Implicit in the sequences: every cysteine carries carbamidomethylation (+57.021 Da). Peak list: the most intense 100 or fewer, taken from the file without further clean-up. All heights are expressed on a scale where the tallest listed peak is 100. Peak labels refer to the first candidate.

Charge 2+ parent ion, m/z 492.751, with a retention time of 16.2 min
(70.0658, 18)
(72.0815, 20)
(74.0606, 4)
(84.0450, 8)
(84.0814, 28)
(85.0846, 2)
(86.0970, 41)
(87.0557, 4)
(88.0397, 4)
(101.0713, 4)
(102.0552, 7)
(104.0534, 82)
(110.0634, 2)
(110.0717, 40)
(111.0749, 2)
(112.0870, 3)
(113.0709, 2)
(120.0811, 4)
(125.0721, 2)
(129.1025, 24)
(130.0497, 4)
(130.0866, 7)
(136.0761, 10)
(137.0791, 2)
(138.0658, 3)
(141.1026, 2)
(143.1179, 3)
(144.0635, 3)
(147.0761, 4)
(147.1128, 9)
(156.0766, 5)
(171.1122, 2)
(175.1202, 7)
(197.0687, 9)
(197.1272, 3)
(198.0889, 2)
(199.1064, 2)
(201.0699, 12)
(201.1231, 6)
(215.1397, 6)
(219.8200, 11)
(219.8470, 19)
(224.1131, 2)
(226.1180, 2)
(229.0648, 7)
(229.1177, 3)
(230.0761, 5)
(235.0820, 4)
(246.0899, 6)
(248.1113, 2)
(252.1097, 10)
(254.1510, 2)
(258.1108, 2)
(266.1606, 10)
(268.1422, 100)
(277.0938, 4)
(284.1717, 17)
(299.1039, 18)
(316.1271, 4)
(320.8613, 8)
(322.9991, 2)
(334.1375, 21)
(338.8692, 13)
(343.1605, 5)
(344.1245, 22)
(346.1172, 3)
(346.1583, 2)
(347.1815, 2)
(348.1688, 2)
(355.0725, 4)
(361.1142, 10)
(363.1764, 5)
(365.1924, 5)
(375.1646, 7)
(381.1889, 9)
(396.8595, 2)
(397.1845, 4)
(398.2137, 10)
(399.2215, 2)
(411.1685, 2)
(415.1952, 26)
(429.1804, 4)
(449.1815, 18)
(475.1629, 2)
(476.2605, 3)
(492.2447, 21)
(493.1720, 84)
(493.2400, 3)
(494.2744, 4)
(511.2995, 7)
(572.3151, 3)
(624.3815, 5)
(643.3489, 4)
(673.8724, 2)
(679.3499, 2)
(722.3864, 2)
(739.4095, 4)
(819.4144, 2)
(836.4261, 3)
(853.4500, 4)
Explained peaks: immonium K-NH3 = 84.0814; immonium K-NH3 isotope = 85.0846; immonium L/I = 86.0970; immonium N = 87.0557; immonium D = 88.0397; immonium M = 104.0534; immonium H = 110.0717; immonium H isotope = 111.0749; y1-H2O = 129.1025; y1-NH3 = 130.0866; y1 = 147.1128; b2-NH3 = 229.0648; b2 = 246.0899; y2-H2O = 266.1606; y2 = 284.1717; int NDI = 343.1605; b3 = 361.1142; int LNH = 365.1924; y3-NH3 = 381.1889; y3 = 398.2137; y4 = 511.2995; y5 = 624.3815; y6-NH3 = 722.3864; y6 = 739.4095; y7-NH3 = 836.4261; y7 = 853.4500
Sequence: MNDILNHK [almost certain]
Modified residues: none
Elemental formula: C41H69N13O13S
Calculated mass: 983.4859 Da
Intensity explained: 36%
Bonds covered: 7 of 7
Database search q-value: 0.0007
Measured neutral mass: 983.487 Da

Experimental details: Digestion of the proteins employed trypsin. Instrument: Q Exactive HF (fragmentation by HCD).